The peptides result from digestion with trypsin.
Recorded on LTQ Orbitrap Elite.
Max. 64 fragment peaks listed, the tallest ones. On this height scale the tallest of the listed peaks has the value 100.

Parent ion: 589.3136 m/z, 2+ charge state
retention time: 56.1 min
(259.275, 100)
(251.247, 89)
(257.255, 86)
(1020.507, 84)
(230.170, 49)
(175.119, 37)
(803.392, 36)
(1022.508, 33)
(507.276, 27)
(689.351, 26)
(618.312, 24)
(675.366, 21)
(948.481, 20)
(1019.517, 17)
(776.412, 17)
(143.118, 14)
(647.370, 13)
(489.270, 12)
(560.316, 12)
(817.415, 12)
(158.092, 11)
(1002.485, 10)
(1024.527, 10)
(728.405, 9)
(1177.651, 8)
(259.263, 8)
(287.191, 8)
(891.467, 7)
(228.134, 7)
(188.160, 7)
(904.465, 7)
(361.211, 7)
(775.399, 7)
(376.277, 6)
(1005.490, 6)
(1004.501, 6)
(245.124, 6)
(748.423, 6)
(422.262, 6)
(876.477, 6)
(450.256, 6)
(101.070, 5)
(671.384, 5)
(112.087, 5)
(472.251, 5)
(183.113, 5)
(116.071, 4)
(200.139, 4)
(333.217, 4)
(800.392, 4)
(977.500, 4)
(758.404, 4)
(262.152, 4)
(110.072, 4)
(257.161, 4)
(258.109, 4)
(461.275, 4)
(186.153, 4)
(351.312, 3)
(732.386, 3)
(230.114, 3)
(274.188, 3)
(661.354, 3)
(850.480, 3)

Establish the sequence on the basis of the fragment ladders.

Converting the precursor at m/z 589.3136 (2+) to neutral mass gives 1176.613 Da.

y series read C-terminus first; origin at water plus a proton (19.018):
y1 175.119: +156.101 = R
y2 262.152: +87.033 = S
y ion 560.316: +298.164 = an unassigned stretch
y ion 817.415: +257.099 = a gap that could be A + W, or C(+57.02) + P, or E + Q
The whole peptide (MH+) lies 360.20 above the last y ion, matching M with the terminal +229.16

The b ions, taken from the N-terminus, build up from a proton (1.007):
b1 361.211: +360.204 = M with the terminal +229.16
b2 489.270: +128.059 = Q
b3 618.312: +129.042 = E
b4 689.351: +71.039 = A
b5 803.392: +114.041 = N
Spacing between the final b ion and MH+ minus water: 356.22 = an unassigned stretch

The complement of y 262.152 lies 113.08 from b 803.392: L/I

The peptide that matches is [TMT6plex]-MQEANISR, with a calculated mass of 1176.612 Da. Note that the steps do not separate L from I.

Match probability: 99%
Peaks accounted for: 230.170 = intact tag, 175.119 = y1, 803.392 = b5, 689.351 = b4, 618.312 = b3, 489.270 = b2, 560.316 = y5, 817.415 = y7, 158.092 = y1-NH3, 361.211 = b1, 775.399 = a5, 245.124 = y2-NH3, 101.070 = imm Q, 112.087 = imm R-NH3, 333.217 = a1, 800.392 = y7-NH3, 262.152 = y2, 461.275 = a2, 661.354 = a4
Probably mixed in: [TMT6plex]-GYGPATQVR, 2+, precursor 589.33. Ions: 274.188 = y2, 450.256 = b2, 507.276 = b3, 671.384 = y6, 675.366 = b5, 728.405 = y7, 776.412 = b6, 891.467 = y8